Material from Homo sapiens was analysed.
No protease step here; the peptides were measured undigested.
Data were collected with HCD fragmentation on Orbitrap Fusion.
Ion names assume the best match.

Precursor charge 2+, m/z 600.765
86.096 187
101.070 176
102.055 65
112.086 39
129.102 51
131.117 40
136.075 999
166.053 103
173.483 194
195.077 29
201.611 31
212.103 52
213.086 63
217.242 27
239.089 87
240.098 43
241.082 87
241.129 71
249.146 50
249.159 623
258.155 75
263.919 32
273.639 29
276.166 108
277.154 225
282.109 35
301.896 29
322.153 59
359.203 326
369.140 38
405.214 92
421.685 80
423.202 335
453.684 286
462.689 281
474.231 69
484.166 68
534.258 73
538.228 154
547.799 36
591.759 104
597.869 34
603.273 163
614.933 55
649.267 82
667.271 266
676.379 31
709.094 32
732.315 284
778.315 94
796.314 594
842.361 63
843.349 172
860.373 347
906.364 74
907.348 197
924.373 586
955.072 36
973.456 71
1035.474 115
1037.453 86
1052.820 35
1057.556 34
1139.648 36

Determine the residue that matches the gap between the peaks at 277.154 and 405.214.
Gap: 128.060 | Match: glutamine (Q) | Residue mass: 128.059

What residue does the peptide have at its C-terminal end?
M (methionine).

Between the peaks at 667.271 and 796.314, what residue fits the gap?
Between the peaks lies a gap of 129.043, matching glutamate (E), for which the residue mass is 129.043.

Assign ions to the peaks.
166.053 y1+, 322.153 y2+, 423.202 y3+, 538.228 y4+, 667.271 y5+, 796.314 y6+, 924.373 y7+, 462.689 y7++, 1037.453 y8+, 277.154 b2+, 405.214 b3+, 534.258 b4+, 1035.474 b8+, 258.155 y2-CH4SO+, 359.203 y3-CH4SO+, 474.231 y4-CH4SO+, 603.273 y5-CH4SO+, 649.267 y5-H2O+, 732.315 y6-CH4SO+, 860.373 y7-CH4SO+, 906.364 y7-H2O+, 907.348 y7-NH3+, 453.684 y7-H2O++, 973.456 y8-CH4SO+, 249.159 a2+, 591.759 precursor-H2O++, 86.096 immonium L/I, 101.070 immonium Q, 102.055 immonium E, 112.086 immonium R-NH3, 136.075 immonium Y

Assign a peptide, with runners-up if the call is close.
#1 YLQEEDTRM[Oxidation] (confident)

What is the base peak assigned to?
m/z: 136.075 | Ion: immonium Y | Description: the immonium ion of tyrosine

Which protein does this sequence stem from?
Nipped-B-like protein (NIPBL, Q6KC79), residues 2240 to 2248.

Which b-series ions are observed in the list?
b2, b3, b4 and b8.